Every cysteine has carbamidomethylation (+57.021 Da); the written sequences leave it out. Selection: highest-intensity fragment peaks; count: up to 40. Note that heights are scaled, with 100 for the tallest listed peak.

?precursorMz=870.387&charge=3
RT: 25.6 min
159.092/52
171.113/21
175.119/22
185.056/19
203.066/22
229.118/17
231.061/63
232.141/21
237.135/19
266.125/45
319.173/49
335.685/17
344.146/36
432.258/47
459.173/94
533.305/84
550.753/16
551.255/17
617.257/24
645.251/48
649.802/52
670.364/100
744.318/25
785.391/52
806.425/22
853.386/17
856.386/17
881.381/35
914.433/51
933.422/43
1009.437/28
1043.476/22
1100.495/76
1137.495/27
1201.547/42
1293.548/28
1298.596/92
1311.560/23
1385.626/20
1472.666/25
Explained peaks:
175.119 y1
232.141 y2
319.173 y3
432.258 y4
533.305 y5
670.364 y6
335.685 y6 2+
785.391 y7
914.433 y8
1043.476 y9
1100.495 y10
550.753 y10 2+
1201.547 y11
1298.596 y12
649.802 y12 2+
1385.626 y13
1472.666 y14
933.422 y17 2+
231.061 b2
344.146 b3
459.173 b4
645.251 b5
744.318 b6
881.381 b7
1009.437 b8
1137.495 b9
1311.560 b11
856.386 y16-NH3 2+
1293.548 b11-H2O
203.066 a2
617.257 a5
853.386 a7
229.118 internal DL
237.135 internal VH
266.125 internal HQ
159.092 W immonium
551.255 y10 2+ iso1
Likeliest peptide: DDLDWVHQQSSPTGEEDHTLSGR (99%)
Mods: none | Matched intensity: 96% | Cleavages seen: 21 of 22 | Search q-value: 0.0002 | Taxon: Gallus gallus | Order not shown by the fragments: none

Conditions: The sample analysed here came from Gallus gallus. Peptides were produced with trypsin as the protease. These are HCD spectra acquired on Q Exactive HF.